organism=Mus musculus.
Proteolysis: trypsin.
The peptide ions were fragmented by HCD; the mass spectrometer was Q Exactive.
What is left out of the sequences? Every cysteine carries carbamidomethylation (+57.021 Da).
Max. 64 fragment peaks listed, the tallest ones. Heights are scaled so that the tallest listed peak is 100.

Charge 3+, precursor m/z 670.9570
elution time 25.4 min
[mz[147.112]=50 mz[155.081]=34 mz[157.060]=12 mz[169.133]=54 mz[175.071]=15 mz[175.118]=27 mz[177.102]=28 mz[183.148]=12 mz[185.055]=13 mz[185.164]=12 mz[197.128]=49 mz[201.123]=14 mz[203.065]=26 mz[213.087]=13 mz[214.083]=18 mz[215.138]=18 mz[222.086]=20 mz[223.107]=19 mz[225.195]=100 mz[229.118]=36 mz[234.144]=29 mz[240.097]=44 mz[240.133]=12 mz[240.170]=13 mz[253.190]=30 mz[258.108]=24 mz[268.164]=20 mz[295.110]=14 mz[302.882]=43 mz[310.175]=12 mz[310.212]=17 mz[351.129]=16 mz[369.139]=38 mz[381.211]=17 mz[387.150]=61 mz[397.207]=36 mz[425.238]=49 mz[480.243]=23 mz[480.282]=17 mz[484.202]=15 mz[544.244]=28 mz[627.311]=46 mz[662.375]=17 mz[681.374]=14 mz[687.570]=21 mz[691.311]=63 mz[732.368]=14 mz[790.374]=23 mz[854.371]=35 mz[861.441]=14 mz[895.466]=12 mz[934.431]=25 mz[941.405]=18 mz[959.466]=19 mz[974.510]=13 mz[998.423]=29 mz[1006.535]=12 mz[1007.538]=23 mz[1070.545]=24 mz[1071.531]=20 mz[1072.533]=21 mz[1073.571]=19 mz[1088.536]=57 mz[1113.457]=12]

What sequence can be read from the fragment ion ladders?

For the precursor at m/z 670.9570 in charge state 3+, the neutral mass is 2009.849 Da.

With water plus a proton (19.018) as the starting point, the y ladder from the C-terminus reads:
y1 147.112: +128.094 = K
y2 234.144: +87.032 = S
y3 397.207: +163.063 = Y
y4 544.244: +147.037 = M(+15.99)
y5 691.311: +147.067 = F
y6 854.371: +163.060 = Y
y7 941.405: +87.034 = S
y8 998.423: +57.018 = G
y9 1113.457: +115.034 = D
What is left from the last y ion to MH+: 897.40 = residues not identified by this step

The b series is read from the N-terminus and starts from a proton (1.007):
b1 157.060: +156.053 = N with the terminal +42.01
b2 258.108: +101.048 = T
b3 387.150: +129.042 = E
b4 484.202: +97.052 = P

b 484.202 plus y 1113.457 differs from the neutral mass plus two protons by 414.20 = residues not identified by this step

Putting the steps together: [Acetyl]-NTEP<gap 414.20>DGSYFM[Oxidation]YSK. This is not a full sequence.

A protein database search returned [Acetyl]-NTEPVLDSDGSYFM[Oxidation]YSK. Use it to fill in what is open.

Gap 414.20 -> VLDS (414.211)
Calculated mass 2009.856 Da; observed 2009.849 Da.

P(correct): 0.90
Assigned peaks: 147.112 -> y1; 157.060 -> b1; 234.144 -> y2; 240.097 -> b2-H2O; 258.108 -> b2; 310.212 -> PVL internal; 369.139 -> b3-H2O; 387.150 -> b3; 397.207 -> y3; 425.238 -> PVLD internal; 480.243 -> y4-CH4SO; 484.202 -> b4; 544.244 -> y4; 627.311 -> y5-CH4SO; 691.311 -> y5; 790.374 -> y6-CH4SO; 854.371 -> y6; 934.431 -> y8-CH4SO; 941.405 -> y7; 998.423 -> y8; 1113.457 -> y9